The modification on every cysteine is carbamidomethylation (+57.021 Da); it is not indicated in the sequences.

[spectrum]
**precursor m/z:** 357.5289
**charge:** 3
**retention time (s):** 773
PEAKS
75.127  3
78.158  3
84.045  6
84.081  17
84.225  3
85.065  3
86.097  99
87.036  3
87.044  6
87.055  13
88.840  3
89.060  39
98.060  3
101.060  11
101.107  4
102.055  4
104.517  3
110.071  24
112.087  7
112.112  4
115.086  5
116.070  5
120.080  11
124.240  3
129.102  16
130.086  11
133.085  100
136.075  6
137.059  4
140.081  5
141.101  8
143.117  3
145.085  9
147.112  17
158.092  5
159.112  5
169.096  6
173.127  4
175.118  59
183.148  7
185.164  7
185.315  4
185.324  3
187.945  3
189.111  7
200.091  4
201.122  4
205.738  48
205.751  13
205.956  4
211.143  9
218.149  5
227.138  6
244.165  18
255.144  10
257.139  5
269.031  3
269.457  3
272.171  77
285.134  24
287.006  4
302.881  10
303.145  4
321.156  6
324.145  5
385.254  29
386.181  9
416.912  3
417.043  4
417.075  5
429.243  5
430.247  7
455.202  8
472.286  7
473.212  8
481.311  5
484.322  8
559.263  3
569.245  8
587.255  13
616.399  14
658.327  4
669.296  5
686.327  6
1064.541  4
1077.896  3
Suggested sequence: HFTSNVLPR
Posterior probability: 0.99
Also possible: n/a
Mods: none
Monoisotopic mass: 1069.5669 Da
Mass error: -1.9 ppm
Intensity explained: 46%
Backbone bonds with an ion: 7 of 8
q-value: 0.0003
Peak assignments: 86.097 imm(L/I); 272.171 y2; 175.118 y1; 385.254 y3; 110.071 imm(H); 285.134 b2; 587.255 b5; 87.055 imm(N); 120.080 imm(F); 255.144 y2-NH3; 386.181 b3; 211.143 internal LP; 569.245 b5-H2O; 455.202 b4-H2O; 484.322 y4; 473.212 b4; 183.148 internal LP-CO; 112.087 imm(R-NH3); 686.327 b6; 158.092 y1-NH3; 257.139 a2; 669.296 b6-NH3; 658.327 a6; 559.263 a5

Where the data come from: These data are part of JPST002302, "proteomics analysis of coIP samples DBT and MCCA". The biological material was derived from Mus musculus. Recorded for this sample: genotype: wild type; treatment: anti-MCCA antibody pull-down. Proteolysis: trypsin. The measurements used Q Exactive as the mass spectrometer and HCD for fragmentation.